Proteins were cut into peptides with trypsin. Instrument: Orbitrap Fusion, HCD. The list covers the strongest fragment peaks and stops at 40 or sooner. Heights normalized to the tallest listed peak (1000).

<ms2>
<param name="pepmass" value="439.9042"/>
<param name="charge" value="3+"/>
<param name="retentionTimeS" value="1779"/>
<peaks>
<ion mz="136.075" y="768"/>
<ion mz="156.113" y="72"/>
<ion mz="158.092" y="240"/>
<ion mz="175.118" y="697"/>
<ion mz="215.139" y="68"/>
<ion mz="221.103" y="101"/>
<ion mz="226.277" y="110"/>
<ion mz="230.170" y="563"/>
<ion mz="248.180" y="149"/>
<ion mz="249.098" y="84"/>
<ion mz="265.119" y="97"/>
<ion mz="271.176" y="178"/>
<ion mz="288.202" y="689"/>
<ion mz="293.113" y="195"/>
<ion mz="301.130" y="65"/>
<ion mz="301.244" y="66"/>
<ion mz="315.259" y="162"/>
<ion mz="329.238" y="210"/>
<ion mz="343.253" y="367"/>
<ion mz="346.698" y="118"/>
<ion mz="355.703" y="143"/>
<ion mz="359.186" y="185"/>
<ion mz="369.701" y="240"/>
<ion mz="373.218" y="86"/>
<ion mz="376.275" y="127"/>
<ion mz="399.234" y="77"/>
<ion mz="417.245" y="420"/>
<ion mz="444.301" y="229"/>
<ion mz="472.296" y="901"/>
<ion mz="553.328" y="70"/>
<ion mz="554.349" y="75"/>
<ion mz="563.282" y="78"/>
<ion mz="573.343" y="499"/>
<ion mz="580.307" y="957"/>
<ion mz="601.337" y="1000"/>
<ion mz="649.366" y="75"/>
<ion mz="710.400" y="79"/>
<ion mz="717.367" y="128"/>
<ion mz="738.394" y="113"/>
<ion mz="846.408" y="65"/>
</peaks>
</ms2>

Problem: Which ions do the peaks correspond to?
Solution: 601.337 (b3), 580.307 (y4), 472.296 (b2), 136.075 (imm(Y)), 175.118 (y1), 288.202 (y2), 230.170 (intact tag), 573.343 (a3), 417.245 (y3), 343.253 (b1), 369.701 (b4²⁺), 158.092 (y1-NH3), 444.301 (a2), 293.113 (internal YE), 359.186 (y5²⁺), 271.176 (y2-NH3), 315.259 (a1), 717.367 (y5), 738.394 (b4), 265.119 (internal YE-CO), 710.400 (a4), 563.282 (y4-NH3), 399.234 (y3-H2O), 301.130 (internal HY), 846.408 (y6)

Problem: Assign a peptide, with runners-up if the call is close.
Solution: [TMT6plex]-LEEHYELR
Probability correct: 99%

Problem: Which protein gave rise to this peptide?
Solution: Plasminogen activator inhibitor 2 (SERPINB2, P05120), residues 314 to 321.

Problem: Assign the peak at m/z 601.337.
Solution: m/z 601.337 is identified as b3, representing the first 3 residues (LEE), charge 1+.

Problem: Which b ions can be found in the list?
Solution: b1, b2, b3 and b4.

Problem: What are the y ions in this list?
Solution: y1, y2, y3, y4, y5 and y6.